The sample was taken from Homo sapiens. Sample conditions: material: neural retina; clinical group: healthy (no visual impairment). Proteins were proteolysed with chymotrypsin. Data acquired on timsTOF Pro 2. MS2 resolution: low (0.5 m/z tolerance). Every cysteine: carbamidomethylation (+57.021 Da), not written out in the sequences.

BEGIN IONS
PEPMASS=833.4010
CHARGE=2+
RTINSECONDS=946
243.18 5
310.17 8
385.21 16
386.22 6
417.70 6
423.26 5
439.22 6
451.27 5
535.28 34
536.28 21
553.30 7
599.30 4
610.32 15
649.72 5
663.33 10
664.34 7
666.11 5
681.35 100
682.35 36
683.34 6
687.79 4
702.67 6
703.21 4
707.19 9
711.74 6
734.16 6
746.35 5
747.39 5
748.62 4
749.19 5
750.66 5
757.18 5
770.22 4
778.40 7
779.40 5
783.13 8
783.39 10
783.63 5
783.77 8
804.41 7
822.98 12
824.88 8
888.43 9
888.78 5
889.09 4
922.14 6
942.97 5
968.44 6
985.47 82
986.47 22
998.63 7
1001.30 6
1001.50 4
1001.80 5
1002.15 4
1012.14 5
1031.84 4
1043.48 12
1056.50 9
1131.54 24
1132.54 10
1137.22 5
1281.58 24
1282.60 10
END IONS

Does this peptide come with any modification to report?
No modifications to list.

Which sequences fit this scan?
GAQQPQAPPQQPQQY
Probability: 0.99

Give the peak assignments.
y2+ at 310.17 | b4+ at 385.21 | y4+ at 535.28 | b6+ at 610.32 | y5+ at 663.33 | b7+ at 681.35 | b7+ isotope at 682.35 | b8+ at 778.40 | y7+ at 888.43 | y8-NH3+ at 968.44 | y8+ at 985.47 | y9+ at 1056.50 | b11+ at 1131.54 | b11+ isotope at 1132.54 | y11+ at 1281.58 | y11+ isotope at 1282.60

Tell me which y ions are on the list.
y2, y4, y5, y7, y8, y9 and y11.